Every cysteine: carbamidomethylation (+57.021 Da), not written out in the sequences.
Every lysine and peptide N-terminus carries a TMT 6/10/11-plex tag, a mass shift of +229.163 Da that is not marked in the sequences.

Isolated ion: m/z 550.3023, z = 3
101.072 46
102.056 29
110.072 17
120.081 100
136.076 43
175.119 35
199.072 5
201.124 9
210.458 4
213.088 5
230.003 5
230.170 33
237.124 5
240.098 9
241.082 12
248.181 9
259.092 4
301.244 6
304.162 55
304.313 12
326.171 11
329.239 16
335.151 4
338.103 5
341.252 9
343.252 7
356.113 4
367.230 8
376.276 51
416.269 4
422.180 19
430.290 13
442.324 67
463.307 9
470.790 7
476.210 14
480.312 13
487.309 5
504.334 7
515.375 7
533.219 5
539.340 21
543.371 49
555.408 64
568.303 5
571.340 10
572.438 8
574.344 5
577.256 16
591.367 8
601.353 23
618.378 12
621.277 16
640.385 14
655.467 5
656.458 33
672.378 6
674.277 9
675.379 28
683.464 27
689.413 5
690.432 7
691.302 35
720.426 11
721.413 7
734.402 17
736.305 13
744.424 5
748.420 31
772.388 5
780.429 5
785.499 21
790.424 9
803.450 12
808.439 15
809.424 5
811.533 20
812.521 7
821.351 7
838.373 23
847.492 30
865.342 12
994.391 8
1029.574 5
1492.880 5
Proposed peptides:
1) VLLQQFNTGDER (0.99)
Molecular formula: C69[13C]4H118N19[15N]O23; Intensity explained: 43%; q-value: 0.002; Protein: Rap guanine nucleotide exchange factor 4 (Rapgef4, Q9Z1C7); Organism: Rattus norvegicus; Observed mass: 1647.885 Da; Residues whose order the peaks leave open: G9-D10
Fragment matches: 175.119 -> y1, 304.162 -> y2, 476.210 -> y4, 577.256 -> y5, 691.302 -> y6, 838.373 -> y7, 329.239 -> b1, 442.324 -> b2, 555.408 -> b3, 683.464 -> b4, 811.533 -> b5, 674.277 -> y6-NH3, 821.351 -> y7-NH3, 301.244 -> a1, 101.072 -> imm Q, 102.056 -> imm E, 120.081 -> imm F, 230.170 -> tag ion
Another precursor seems to contribute: LSLLEEDAQSCR/3 at m/z 550.62, with 335.151 -> y2, 422.180 -> y3, 430.290 -> b2, 543.371 -> b3, 621.277 -> y5, 656.458 -> b4, 736.305 -> y6, 785.499 -> b5, 994.391 -> y8, 1029.574 -> b7

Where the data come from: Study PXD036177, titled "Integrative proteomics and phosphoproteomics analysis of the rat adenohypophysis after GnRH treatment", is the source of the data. Source organism: Rattus norvegicus. Sample details: material: adenohypophysis; multiplexed conditions: negative control and GnRH (gonadorelin) treated. enzyme=trypsin. Instrument: Q Exactive HF, HCD.